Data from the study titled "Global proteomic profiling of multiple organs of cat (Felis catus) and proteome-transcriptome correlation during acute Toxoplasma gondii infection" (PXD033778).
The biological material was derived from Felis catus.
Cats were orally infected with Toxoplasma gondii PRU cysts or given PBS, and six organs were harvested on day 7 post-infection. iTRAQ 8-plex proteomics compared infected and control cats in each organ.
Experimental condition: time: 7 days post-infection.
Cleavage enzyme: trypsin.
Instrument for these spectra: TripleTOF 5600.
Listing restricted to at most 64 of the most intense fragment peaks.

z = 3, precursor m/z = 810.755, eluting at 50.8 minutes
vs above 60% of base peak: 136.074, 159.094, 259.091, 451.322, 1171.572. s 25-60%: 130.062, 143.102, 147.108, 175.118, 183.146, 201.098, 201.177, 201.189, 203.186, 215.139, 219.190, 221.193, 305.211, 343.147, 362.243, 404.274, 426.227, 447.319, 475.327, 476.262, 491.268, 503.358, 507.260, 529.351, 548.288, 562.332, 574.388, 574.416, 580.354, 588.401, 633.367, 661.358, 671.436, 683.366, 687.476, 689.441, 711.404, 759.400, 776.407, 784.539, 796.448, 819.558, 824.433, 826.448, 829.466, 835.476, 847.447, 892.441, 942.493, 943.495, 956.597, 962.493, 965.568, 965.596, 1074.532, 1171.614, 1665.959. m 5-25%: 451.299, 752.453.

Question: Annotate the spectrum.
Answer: 175.118 y1 +R; 529.351 y4 +LQL; 829.466 y7 +AND; 943.495 y8 +N; 1074.532 y9 +M; 1171.572 y10 +P; 404.274 b1 +(itraq8)-V; 503.358 b2 +V; 574.388 b3 +A; 687.476 b4 +L; 965.568 b6 +YD; 136.074 imm. Y; 305.211 tag ion

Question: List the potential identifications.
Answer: (itraq8)-VVALYDYMPMNANDLQLR, probability 99%